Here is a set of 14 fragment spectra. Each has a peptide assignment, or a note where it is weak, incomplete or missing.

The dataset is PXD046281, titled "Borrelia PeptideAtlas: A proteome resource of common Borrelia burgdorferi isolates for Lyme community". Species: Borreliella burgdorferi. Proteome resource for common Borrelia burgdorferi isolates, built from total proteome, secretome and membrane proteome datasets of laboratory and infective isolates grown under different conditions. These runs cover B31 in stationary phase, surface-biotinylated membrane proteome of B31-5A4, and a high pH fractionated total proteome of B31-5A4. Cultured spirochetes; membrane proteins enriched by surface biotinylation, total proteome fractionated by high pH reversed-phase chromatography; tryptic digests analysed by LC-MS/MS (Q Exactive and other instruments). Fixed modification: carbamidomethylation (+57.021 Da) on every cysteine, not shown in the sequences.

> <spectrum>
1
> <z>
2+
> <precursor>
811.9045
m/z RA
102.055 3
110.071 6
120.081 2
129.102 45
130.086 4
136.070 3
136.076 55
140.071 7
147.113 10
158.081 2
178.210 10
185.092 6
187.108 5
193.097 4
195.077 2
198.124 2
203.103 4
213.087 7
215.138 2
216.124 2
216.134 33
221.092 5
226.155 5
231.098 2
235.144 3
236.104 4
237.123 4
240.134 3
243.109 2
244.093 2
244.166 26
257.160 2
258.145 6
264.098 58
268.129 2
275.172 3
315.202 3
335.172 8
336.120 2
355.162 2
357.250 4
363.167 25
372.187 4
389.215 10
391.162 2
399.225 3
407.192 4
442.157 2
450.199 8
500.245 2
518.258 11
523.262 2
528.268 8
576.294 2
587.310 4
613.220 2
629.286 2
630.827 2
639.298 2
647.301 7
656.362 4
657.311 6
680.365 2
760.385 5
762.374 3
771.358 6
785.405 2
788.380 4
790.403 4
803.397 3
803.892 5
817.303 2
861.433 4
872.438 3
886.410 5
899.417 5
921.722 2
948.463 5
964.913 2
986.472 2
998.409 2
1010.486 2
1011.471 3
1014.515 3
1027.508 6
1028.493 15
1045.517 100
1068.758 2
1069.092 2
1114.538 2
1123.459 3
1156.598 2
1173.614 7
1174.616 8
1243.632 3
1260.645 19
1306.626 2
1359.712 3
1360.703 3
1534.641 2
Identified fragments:
| m/z | ion |
|---|---|
| 1045.517 | y9 |
| 136.076 | imm Y |
| 129.102 | y1-H2O |
| 216.134 | int(SK) |
| 1260.645 | y11 |
| 1028.493 | y9-NH3 |
| 518.258 | y4 |
| 389.215 | y3 |
| 147.113 | y1 |
| 528.268 | int(PSTLE) |
| 1174.616 | y10 isotope |
| 1173.614 | y10 |
| 647.301 | y5 |
| 258.145 | y2-NH3 |
| 657.311 | int(PSTLEE) |
| 185.092 | int(PS) |
| 1027.508 | y9-H2O |
| 948.463 | y8 |
| 760.385 | y6 |
| 226.155 | int(KP) |
| 187.108 | int(VS) |
| 130.086 | y1-NH3 |
| 861.433 | y7 |
| 372.187 | y3-NH3 |
| 587.310 | y10^2 |
| 1360.703 | y12 isotope |
| 315.202 | int(VSK) |
| 399.225 | int(PSTL) |
| 102.055 | imm E |
| 1359.712 | y12 |
| 275.172 | y2 |
| 257.160 | y2-H2O |
| 500.245 | y4-H2O |
| 630.827 | y11^2 |
| 198.124 | int(SK-H2O) |
| 523.262 | y9^2 |
| 680.365 | y12^2 |
| 215.138 | int(TL) |
| 243.109 | int(NQ) |
| 244.093 | int(EN) |
| 629.286 | y5-H2O |
Sequence: [+42.0106]-GYVSKPSTLEENQK with an M+1 precursor
Reliability: 99%
Modified residues: acetylation on the N-terminus
Cleavages seen: 12 of 13

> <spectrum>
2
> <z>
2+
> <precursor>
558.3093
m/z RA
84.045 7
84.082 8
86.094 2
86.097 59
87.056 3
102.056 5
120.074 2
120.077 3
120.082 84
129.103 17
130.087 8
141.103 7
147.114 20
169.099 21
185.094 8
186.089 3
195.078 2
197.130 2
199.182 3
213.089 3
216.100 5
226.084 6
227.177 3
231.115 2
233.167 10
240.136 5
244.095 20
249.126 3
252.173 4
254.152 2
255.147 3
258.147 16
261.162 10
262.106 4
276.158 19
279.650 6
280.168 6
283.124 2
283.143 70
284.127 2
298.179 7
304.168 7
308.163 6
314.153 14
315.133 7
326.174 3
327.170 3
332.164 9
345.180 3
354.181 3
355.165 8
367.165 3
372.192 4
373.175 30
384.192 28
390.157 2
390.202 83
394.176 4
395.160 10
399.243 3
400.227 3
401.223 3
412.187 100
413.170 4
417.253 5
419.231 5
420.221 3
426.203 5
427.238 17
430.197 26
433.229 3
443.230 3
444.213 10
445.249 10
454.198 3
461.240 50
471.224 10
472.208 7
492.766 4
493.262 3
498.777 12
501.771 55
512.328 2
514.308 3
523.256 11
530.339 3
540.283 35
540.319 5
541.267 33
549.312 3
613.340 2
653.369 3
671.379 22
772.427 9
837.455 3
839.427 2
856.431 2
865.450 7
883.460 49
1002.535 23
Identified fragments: none
Sequence: unidentified

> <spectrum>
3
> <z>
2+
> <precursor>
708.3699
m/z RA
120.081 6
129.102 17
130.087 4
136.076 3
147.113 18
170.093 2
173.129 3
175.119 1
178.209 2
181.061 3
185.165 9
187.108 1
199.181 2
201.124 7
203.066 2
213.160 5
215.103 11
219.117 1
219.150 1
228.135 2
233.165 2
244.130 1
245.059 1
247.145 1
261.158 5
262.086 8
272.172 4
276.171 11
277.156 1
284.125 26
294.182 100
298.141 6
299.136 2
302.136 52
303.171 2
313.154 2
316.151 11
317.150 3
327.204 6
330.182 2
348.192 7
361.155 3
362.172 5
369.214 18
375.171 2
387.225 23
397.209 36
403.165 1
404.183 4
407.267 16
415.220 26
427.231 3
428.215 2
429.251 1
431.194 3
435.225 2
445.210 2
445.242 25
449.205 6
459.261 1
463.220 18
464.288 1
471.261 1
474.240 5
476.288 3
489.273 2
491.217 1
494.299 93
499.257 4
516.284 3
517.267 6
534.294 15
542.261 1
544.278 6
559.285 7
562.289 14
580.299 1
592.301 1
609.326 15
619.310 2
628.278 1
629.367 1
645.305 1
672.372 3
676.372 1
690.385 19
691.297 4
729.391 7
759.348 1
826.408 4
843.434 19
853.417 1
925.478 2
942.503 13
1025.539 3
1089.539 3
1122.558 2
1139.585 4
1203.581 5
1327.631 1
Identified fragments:
| m/z | ion |
|---|---|
| 445.242 | y4 |
| 843.434 | y8 |
| 147.113 | y1 |
| 129.102 | y1-H2O |
| 942.503 | y9 |
| 185.165 | a2 |
| 348.192 | y3 |
| 559.285 | y5 |
| 729.391 | y7 |
| 327.204 | b3 |
| 213.160 | b2 |
| 261.158 | y2 |
| 474.240 | b4 |
| 1203.581 | y11 |
| 1139.585 | y11-CH4SO |
| 130.087 | y1-NH3 |
| 826.408 | y8-NH3 |
| 1089.539 | y10 |
| 672.372 | y6 |
| 1025.539 | y10-CH4SO |
| 427.231 | y4-H2O |
| 428.215 | y4-NH3 |
| 925.478 | y9-NH3 |
| 330.182 | y3-H2O |
| 542.261 | y5-NH3 |
| 244.130 | y2-NH3 |
| 676.372 | parent-CH4SO^2 |
Sequence: VLNM[+15.9949]VNGLNPSNK
Reliability: 99%
Modified residues: oxidation on M4
Mass error: +1.0 ppm
Cleavages seen: 11 of 12

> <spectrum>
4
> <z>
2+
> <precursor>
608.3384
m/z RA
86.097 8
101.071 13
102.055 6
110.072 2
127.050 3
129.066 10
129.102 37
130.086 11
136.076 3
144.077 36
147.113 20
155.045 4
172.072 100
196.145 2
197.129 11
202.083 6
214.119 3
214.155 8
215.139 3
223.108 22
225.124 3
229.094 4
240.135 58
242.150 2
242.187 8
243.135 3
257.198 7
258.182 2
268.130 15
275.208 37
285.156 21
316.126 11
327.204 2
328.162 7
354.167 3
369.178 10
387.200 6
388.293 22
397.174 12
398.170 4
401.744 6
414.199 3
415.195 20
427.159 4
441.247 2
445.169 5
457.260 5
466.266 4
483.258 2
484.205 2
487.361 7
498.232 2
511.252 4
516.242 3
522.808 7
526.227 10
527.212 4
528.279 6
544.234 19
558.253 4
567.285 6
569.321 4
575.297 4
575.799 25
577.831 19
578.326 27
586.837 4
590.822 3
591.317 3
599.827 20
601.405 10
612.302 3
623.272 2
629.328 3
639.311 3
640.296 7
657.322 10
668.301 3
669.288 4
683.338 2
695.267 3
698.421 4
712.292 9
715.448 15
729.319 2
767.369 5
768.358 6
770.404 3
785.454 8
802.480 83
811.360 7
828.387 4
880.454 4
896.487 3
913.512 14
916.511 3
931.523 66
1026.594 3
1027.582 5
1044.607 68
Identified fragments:
| m/z | ion |
|---|---|
| 802.480 | y7 |
| 1044.607 | y9 |
| 931.523 | y8 |
| 275.208 | y2 |
| 129.102 | y1-H2O |
| 388.293 | y3 |
| 147.113 | y1 |
| 415.195 | int(SNNV) |
| 715.448 | y6 |
| 913.512 | y8-H2O |
| 130.086 | y1-NH3 |
| 316.126 | int(SNN) |
| 601.405 | y5 |
| 785.454 | y7-NH3 |
| 242.187 | int(IK) |
| 86.097 | imm L/I |
| 328.162 | int(NNV) |
| 487.361 | y4 |
| 522.808 | y9^2 |
| 257.198 | y2-H2O |
| 102.055 | imm E |
| 401.744 | y7^2 |
| 202.083 | int(SN) |
| 457.260 | y8-H2O^2 |
| 445.169 | int(ESNN) |
| 1027.582 | y9-NH3 |
| 466.266 | y8^2 |
| 698.421 | y6-NH3 |
| 229.094 | int(NN) |
| 225.124 | int(LE-H2O) |
| 214.119 | int(NV) |
| 1026.594 | y9-H2O |
| 243.135 | int(LE) |
| 215.139 | int(LE-CO) |
| 327.204 | int(NVI) |
| 441.247 | int(NNVI) |
| 258.182 | y2-NH3 |
Sequence: [+42.0106]-Q[+0.9840]LESNNVIKK
Reliability: 85%
Not ruled out: [+42.0106]-QLESNNVIKK with an M+1 precursor [5%]
A deamidated peptide is hard to tell from a heavier isotope of the unmodified one.
Modified residues: acetylation on the N-terminus and deamidation on Q1
Mass error: +9.5 ppm
Cleavages seen: 9 of 9

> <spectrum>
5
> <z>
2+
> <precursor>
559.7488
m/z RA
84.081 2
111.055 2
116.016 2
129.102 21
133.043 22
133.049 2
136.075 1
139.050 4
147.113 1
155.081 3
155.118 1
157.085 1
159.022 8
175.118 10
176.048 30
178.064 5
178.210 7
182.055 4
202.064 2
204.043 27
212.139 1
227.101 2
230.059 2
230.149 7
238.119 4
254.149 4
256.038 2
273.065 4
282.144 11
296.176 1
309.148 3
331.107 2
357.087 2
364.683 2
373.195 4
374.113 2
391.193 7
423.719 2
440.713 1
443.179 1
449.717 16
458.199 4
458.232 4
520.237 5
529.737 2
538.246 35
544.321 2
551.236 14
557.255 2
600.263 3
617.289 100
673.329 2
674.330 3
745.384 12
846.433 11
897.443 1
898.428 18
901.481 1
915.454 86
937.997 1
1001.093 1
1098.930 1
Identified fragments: none
Sequence: no peptide assigned

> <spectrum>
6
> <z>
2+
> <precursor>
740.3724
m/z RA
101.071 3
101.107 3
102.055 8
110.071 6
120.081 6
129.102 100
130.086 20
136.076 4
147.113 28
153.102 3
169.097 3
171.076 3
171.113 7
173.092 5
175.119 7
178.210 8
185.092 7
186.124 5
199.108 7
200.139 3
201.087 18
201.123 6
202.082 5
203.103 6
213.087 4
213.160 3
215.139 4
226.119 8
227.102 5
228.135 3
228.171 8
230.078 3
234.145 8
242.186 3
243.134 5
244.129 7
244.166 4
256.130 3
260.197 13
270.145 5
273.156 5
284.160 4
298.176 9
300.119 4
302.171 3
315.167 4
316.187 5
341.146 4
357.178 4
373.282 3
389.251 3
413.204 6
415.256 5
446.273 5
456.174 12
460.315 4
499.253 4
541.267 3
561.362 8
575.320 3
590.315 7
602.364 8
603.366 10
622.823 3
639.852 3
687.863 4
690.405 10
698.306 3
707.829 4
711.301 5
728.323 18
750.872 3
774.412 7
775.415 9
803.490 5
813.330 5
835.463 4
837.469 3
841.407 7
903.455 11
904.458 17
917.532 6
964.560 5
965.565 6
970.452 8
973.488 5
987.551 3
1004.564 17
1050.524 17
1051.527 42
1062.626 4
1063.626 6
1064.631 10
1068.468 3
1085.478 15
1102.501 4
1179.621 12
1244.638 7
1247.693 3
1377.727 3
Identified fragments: none
Sequence: no peptide assigned

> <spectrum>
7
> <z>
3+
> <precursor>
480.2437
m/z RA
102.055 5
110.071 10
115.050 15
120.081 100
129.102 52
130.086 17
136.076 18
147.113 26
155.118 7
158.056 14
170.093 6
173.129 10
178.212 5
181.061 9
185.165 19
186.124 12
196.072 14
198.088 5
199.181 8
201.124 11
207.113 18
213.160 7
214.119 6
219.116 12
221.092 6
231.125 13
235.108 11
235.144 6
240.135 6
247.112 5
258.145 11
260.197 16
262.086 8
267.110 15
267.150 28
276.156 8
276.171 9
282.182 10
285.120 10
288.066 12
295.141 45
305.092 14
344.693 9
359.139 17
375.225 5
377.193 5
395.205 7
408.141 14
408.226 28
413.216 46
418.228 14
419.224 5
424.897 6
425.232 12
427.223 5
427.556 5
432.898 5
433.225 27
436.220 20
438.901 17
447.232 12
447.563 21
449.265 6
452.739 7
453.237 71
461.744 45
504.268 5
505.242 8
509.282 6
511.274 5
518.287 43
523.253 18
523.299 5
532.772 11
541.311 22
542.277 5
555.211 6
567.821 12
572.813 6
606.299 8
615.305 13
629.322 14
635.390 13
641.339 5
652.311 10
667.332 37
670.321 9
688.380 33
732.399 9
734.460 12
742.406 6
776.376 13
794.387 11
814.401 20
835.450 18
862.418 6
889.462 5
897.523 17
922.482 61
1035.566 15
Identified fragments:
| m/z | ion |
|---|---|
| 120.081 | imm F |
| 453.237 | b4-CH4SO |
| 922.482 | y7 |
| 129.102 | y1-H2O |
| 413.216 | y3 |
| 461.744 | y7^2 |
| 295.141 | int(FF) |
| 518.287 | y8^2 |
| 688.380 | y5 |
| 267.150 | int(FF-CO) |
| 147.113 | y1 |
| 541.311 | y4 |
| 185.165 | int(VI-CO) |
| 207.113 | y3^2 |
| 835.450 | y6 |
| 130.086 | y1-NH3 |
| 1035.566 | y8 |
| 267.110 | int(HE) |
| 418.228 | y6^2 |
| 447.232 | int(M[+15.9949]VIS) |
| 567.821 | y9^2 |
| 219.116 | int(M[+15.9949]V-CO) |
| 201.124 | int(IS) |
| 235.108 | int(SF) |
| 258.145 | y2-H2O |
| 110.071 | imm H |
| 173.129 | int(IS-CO) |
| 344.693 | y5^2 |
| 276.171 | int(FK) |
| 276.156 | y2 |
| 505.242 | b8-NH3^2 |
| 395.205 | y3-H2O |
| 213.160 | int(VI) |
| 452.739 | y7-H2O^2 |
| 509.282 | y8-H2O^2 |
| 523.299 | y4-H2O |
| 102.055 | imm E |
| 247.112 | int(M[+15.9949]V) |
| 641.339 | y10^2 |
| 542.277 | int(FKHE) |
Sequence: [+42.0106]-N[+0.9840]M[+15.9949]VISFFKHEK
Reliability: 55%
Not ruled out: [+42.0106]-NM[+15.9949]VISFFKHEK with an M+1 precursor [30%]
A deamidated peptide is hard to tell from a heavier isotope of the unmodified one.

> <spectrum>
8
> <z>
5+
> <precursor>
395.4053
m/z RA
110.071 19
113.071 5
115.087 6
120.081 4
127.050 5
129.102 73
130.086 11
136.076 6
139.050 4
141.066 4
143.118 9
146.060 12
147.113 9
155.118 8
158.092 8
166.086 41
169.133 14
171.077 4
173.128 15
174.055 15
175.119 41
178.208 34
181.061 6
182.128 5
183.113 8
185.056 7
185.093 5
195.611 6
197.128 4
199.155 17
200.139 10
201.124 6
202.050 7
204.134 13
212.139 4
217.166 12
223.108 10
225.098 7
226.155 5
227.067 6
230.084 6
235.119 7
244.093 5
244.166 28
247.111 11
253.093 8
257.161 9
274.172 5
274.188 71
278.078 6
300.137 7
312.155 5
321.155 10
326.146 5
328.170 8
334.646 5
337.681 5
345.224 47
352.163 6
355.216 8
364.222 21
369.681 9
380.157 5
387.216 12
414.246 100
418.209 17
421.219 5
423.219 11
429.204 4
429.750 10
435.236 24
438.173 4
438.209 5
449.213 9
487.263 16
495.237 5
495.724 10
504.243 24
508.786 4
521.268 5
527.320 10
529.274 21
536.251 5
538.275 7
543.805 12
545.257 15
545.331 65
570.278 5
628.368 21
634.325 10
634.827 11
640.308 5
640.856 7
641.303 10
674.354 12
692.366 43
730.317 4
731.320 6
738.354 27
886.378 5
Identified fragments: none
Sequence: no reliable match

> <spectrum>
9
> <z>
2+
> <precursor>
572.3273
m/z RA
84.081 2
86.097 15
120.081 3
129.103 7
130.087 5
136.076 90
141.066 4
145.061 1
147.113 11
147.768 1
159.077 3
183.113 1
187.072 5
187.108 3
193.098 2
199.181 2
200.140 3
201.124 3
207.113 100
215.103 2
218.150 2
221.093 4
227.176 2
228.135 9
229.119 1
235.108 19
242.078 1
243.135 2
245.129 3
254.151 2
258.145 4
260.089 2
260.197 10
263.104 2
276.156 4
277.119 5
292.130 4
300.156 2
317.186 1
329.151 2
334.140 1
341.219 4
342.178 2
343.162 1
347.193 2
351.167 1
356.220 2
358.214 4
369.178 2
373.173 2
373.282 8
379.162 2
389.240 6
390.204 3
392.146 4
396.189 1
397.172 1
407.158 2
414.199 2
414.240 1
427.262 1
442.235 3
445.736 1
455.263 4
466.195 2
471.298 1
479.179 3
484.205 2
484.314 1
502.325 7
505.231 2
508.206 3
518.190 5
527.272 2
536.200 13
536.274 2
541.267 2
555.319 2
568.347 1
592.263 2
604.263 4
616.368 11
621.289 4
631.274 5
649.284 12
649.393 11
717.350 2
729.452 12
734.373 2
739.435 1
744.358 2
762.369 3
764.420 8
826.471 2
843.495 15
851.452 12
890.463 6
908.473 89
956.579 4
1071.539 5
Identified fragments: none
Sequence: no reliable match

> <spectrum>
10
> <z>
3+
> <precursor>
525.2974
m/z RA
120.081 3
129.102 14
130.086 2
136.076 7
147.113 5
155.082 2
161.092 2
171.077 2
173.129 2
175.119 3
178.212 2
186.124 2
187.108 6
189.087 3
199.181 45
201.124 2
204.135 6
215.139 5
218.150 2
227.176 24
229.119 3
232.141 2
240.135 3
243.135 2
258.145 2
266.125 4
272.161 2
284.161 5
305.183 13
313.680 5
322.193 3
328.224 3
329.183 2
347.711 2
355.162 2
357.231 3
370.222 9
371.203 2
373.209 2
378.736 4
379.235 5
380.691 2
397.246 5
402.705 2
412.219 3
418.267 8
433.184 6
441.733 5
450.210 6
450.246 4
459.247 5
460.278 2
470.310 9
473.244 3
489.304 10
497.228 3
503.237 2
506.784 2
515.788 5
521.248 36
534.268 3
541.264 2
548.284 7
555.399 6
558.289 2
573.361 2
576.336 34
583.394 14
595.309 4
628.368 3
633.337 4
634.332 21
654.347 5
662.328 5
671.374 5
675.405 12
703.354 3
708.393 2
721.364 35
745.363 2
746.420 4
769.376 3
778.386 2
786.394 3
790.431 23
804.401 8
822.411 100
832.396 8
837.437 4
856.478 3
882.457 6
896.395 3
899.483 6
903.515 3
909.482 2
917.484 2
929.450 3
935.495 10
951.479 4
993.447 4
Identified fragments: none
Sequence: unassigned

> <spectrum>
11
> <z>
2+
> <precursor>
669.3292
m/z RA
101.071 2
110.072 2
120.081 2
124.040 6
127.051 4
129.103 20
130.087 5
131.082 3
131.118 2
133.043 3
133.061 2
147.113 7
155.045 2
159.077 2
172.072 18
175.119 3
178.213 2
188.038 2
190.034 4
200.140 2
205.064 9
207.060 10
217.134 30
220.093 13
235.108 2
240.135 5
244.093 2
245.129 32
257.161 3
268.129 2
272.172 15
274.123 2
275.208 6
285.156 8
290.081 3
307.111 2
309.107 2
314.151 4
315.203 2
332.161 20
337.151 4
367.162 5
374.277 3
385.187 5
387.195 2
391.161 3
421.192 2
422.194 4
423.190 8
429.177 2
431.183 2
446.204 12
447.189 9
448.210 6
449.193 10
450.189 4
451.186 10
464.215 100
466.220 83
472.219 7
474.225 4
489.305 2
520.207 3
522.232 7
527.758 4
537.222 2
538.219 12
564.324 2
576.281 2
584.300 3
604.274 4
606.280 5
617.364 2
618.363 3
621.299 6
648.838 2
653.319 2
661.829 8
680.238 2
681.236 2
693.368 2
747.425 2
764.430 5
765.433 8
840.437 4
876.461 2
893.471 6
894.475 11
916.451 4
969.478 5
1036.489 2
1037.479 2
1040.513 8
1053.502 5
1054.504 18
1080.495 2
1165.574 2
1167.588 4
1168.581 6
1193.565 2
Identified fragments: none
Sequence: no peptide assigned

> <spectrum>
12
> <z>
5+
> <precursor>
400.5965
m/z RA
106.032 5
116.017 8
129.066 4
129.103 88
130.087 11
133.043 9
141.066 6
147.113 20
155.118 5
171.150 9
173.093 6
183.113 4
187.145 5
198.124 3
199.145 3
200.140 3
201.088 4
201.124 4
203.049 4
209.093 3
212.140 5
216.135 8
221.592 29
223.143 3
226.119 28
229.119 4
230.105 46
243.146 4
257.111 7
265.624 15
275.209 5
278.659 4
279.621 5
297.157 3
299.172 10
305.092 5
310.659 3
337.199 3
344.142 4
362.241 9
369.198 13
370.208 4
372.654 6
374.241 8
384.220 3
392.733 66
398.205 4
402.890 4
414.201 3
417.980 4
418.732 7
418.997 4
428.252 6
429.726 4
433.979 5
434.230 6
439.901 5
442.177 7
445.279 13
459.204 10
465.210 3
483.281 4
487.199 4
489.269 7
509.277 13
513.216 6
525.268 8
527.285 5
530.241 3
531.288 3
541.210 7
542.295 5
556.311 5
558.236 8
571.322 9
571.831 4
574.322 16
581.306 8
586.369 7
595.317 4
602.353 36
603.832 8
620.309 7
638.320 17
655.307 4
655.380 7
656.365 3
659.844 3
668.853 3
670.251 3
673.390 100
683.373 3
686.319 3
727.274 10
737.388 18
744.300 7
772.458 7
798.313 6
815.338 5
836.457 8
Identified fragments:
| m/z | ion |
|---|---|
| 673.390 | y6-CH4SO |
| 129.103 | y1-H2O |
| 147.113 | y1 |
| 737.388 | y6 |
| 638.320 | y5 |
| 574.322 | y5-CH4SO |
| 369.198 | y6^2 |
| 509.277 | y4 |
| 445.279 | y4-CH4SO |
| 130.087 | y1-NH3 |
| 362.241 | y3 |
| 133.043 | imm C(cam) |
| 603.832 | y11^2 |
| 836.457 | y7 |
| 418.732 | y7^2 |
| 772.458 | y7-CH4SO |
| 620.309 | y5-H2O |
| 275.209 | y2 |
| 571.831 | y11-CH4SO^2 |
| 203.049 | b1 |
| 595.317 | y11-NH3^2 |
| 402.890 | y11^3 |
| 310.659 | y5-H2O^2 |
| 659.844 | y12-NH3^2 |
| 337.199 | y6-CH4SO^2 |
| 531.288 | y9-NH3^2 |
Sequence: [+42.0106]-CSGM[+15.9949]VAEGANKVVEM[+15.9949]SKK
Reliability: 90%
Modified residues: acetylation on the N-terminus, oxidation on M4 and oxidation on M15
Mass error: +12.0 ppm
Cleavages seen: 9 of 17

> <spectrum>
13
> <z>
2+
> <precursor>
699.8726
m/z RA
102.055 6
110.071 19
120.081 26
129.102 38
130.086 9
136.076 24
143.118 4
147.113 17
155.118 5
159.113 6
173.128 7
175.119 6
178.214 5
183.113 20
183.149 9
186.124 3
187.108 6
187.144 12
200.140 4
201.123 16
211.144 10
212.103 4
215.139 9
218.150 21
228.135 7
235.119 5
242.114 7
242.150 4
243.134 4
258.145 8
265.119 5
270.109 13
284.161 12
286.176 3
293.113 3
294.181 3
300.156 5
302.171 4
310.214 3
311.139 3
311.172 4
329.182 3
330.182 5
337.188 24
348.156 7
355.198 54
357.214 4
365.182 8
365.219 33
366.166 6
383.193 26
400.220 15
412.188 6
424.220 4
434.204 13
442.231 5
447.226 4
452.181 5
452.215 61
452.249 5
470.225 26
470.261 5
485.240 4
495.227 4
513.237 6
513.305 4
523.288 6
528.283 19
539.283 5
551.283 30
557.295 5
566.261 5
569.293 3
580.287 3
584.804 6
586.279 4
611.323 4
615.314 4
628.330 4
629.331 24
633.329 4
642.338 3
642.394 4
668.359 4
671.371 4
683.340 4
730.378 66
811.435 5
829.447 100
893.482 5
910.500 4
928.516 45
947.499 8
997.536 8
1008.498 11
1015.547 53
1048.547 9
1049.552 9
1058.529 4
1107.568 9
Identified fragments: none
Sequence: unassigned

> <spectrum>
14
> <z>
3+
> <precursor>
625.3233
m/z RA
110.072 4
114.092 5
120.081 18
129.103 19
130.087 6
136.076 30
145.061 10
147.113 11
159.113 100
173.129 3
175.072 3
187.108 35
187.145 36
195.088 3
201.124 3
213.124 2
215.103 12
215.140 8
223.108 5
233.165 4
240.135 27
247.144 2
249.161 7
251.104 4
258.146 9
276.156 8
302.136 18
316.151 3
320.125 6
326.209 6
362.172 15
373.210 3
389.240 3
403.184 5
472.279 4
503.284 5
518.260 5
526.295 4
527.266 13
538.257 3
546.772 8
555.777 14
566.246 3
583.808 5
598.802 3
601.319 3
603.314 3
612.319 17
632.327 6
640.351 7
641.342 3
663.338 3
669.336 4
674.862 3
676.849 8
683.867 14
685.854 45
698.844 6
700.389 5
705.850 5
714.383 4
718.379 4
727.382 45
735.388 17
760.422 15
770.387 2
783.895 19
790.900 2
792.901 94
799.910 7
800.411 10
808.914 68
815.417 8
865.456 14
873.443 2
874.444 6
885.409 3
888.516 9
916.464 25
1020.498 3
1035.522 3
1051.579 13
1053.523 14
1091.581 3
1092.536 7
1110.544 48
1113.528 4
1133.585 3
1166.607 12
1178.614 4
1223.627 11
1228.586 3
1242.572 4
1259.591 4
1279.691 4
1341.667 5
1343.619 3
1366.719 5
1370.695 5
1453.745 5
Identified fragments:
| m/z | ion |
|---|---|
| 808.914 | y13^2 |
| 685.854 | b11^2 |
| 727.382 | y12^2 |
| 136.076 | imm Y |
| 129.103 | y1-H2O |
| 612.319 | b10-H2O^2 |
| 760.422 | y6 |
| 865.456 | y14^2 |
| 683.867 | y11^2 |
| 1051.579 | y8 |
| 1166.607 | y9 |
| 1223.627 | b10-H2O |
| 147.113 | y1 |
| 800.411 | y13-H2O^2 isotope |
| 888.516 | y7 |
| 258.146 | y2-H2O |
| 276.156 | y2 |
| 676.849 | b11-H2O^2 |
| 799.910 | y13-H2O^2 |
| 640.351 | y10^2 |
| 632.327 | y5 |
| 130.087 | y1-NH3 |
| 1370.695 | b11 |
| 503.284 | y4 |
| 1453.745 | y12 |
| 403.184 | int(SSLD) |
| 1366.719 | y11 |
| 583.808 | y9^2 |
| 718.379 | y12-H2O^2 |
| 526.295 | y8^2 |
| 1279.691 | y10 |
| 316.151 | int(SLD) |
| 389.240 | y3 |
| 674.862 | y11-H2O^2 |
| 790.900 | b13-NH3^2 |
Sequence: [+42.0106]-TLYSSLDYKKENIEK with an M+1 precursor
Reliability: 99%
Modified residues: acetylation on the N-terminus
Cleavages seen: 14 of 14